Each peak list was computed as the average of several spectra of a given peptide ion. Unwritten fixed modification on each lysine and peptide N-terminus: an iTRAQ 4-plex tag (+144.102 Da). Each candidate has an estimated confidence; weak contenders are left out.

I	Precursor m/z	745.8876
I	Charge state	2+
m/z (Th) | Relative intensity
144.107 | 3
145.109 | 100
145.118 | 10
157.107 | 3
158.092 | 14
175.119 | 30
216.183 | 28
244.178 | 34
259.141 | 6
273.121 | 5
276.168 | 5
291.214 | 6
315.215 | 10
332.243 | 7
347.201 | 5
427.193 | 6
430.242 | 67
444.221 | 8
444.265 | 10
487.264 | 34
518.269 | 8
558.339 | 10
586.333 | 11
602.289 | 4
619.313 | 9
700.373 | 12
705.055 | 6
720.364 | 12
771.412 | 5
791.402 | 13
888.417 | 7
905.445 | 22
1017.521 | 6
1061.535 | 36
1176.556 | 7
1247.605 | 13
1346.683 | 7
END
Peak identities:
* 175.119 = y1 +R
* 276.168 = y2 +T
* 347.201 = y3 +A
* 518.269 = y5 +GN
* 619.313 = y6 +T
* 720.364 = y7 +T
* 791.402 = y8 +A
* 905.445 = y9 +N
* 1061.535 = y11 +GV
* 1176.556 = y12 +D
* 1247.605 = y13 +A
* 244.178 = b1 +V
* 315.215 = b2 +A
* 430.242 = b3 +D
* 487.264 = b4 +G
* 586.333 = b5 +V
* 700.373 = b6 +N
* 771.412 = b7 +A
* 157.107 = y1-H2O
* 158.092 = y1-NH3
* 259.141 = y2-NH3
* 444.221 = y4-NH3
* 602.289 = y6-NH3
* 888.417 = y9-NH3
* 216.183 = a1
* 558.339 = a5
* 273.121 = internal-TGN
* 145.109 = tag ion
Best match: VADGVNATTGNATR
Chance of being right: 0.99
Other possibilities: none found
Mods: only the fixed ones; Species: Arabidopsis thaliana

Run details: Species of origin: Arabidopsis thaliana. Precursor fragmentation: HCD.